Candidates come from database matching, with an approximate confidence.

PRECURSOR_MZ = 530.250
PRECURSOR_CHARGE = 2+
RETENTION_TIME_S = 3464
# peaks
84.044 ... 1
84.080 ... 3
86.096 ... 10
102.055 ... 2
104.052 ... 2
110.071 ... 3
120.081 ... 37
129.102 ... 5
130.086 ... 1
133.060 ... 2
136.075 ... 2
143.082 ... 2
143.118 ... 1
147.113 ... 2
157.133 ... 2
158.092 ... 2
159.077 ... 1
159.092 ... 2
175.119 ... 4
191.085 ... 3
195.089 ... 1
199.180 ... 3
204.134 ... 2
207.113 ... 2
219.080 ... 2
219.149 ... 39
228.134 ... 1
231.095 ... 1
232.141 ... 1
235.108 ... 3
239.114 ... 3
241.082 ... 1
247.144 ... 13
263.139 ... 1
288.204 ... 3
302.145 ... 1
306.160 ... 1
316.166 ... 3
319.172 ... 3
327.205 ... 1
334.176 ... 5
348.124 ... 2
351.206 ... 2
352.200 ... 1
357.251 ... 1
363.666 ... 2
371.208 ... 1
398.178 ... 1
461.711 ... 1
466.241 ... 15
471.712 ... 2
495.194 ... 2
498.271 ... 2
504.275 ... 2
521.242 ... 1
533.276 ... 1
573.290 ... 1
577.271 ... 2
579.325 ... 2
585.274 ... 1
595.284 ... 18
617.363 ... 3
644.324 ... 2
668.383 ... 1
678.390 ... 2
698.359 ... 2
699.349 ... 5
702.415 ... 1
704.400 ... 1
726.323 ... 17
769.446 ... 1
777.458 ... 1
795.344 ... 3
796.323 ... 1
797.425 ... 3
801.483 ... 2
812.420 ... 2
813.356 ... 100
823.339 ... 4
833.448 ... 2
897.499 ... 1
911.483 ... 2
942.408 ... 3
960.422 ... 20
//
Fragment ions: 175.119 [y1 +R], 232.141 [y2 +G], 319.172 [y3 +S], 466.241 [y4 +F], 595.284 [y5 +E], 726.323 [y6 +M], 363.666 [y6^2], 813.356 [y7 +S], 960.422 [y8 +F], 247.144 [b2 +VF], 334.176 [b3 +S], 158.092 [y1-NH3], 302.145 [y3-NH3], 577.271 [y5-H2O], 795.344 [y7-H2O], 796.323 [y7-NH3], 398.178 [y7-H2O^2], 942.408 [y8-H2O], 471.712 [y8-H2O^2], 316.166 [b3-H2O], 219.149 [a2], 521.242 [prec-H2O^2], 191.085 [internal SM-CO], 207.113 [internal FS-CO], 219.080 [internal SM], 235.108 [internal FS], 348.124 [internal SME], 495.194 [internal FSME], 84.044 [Imm-E-H2O], 102.055 [Imm-E], 104.052 [Imm-M], 120.081 [Imm-F]
Call: VFSMEFSGR
ID confidence: very high
Not ruled out: n/a
Modified residues: none | Elemental formula: C47H70N12O14S | Matched intensity: 75% | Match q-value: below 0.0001 | From protein: Dense granule protein GRA12 (TGME49_275860, S8GJ92) | Protein positions: 193-201 | Order taken from the database: none

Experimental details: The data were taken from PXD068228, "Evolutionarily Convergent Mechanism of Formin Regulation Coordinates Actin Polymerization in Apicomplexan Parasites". The sample derives from Toxoplasma gondii ME49. Experimental condition: strain: ME49; extract: in-gel tryptic digest. The protein sample was treated with trypsin for digestion. What were the spectra measured on? Orbitrap Eclipse.